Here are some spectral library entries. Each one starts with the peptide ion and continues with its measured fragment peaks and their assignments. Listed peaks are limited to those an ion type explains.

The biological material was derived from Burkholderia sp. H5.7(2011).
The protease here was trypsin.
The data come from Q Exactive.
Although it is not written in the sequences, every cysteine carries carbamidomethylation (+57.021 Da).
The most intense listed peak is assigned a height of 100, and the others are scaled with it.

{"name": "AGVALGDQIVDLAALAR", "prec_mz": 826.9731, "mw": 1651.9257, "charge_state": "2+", "mz": [157.133, 175.119, 185.128, 228.134, 242.149, 246.156, 271.176, 299.171, 301.112, 341.219, 414.196, 430.275, 501.316, 614.392, 729.430, 941.577, 1069.639, 1184.647, 1241.684, 1354.758, 1425.778], "abundance": [7, 15, 12, 39, 4, 5, 6, 39, 4, 7, 5, 6, 7, 15, 24, 32, 24, 19, 100, 31, 4], "ion": ["int. AL-CO", "y1+", "int. AL", "b3+", "int. QI", "y2+", "a4+", "b4+", "int. GDQ", "int. QIV", "int. LGDQ", "y4+", "y5+", "y6+", "y7+", "y9+", "y10+", "y11+", "y12+", "y13+", "y14+"]}
Conf.: 99%

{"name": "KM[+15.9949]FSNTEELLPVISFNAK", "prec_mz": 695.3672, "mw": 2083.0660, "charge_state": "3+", "mz": [147.113, 201.124, 310.214, 332.194, 438.255, 479.262, 492.213, 566.296, 679.378, 725.332, 778.453, 854.359, 858.465, 875.500, 919.412, 983.413, 988.581, 1032.507, 1096.499, 1209.574], "abundance": [13, 12, 6, 9, 22, 7, 7, 21, 33, 6, 12, 11, 7, 100, 8, 40, 6, 11, 28, 6], "ion": ["y1+", "y2-NH3+", "int. LPV", "y3+", "y8++", "y4+", "b8++", "y5+", "y6+", "b6+", "y7+", "b7+", "y8-NH3+", "y8+", "b8-CH4SO+", "b8+", "y9+", "b9-CH4SO+", "b9+", "b10+"]}
Conf.: 99%

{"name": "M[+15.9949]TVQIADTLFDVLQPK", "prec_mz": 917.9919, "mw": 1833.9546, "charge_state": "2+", "mz": [129.102, 147.113, 185.093, 201.124, 221.097, 228.135, 231.080, 242.151, 244.166, 249.091, 330.149, 348.158, 354.214, 355.199, 372.225, 458.209, 476.219, 485.307, 571.288, 584.378, 589.302, 699.406, 846.471, 959.547, 1118.568, 1175.632, 1246.669, 1359.763, 1469.791, 1470.773, 1487.820], "abundance": [34, 21, 10, 8, 18, 25, 17, 8, 77, 100, 25, 75, 19, 22, 20, 8, 49, 20, 11, 11, 27, 18, 19, 9, 8, 50, 99, 49, 8, 21, 33], "ion": ["y1-H2O+", "y1+", "b2-CH4SO+", "int. TV", "a2+", "int. VQ", "b2-H2O+", "int. QI", "y2+", "b2+", "b3-H2O+", "b3+", "y3-H2O+", "y3-NH3+", "y3+", "b4-H2O+", "b4+", "y4+", "b5-H2O+", "y5+", "b5+", "y6+", "y7+", "y8+", "b10-H2O+", "y10+", "y11+", "y12+", "y13-H2O+", "y13-NH3+", "y13+"]}
Conf.: 99%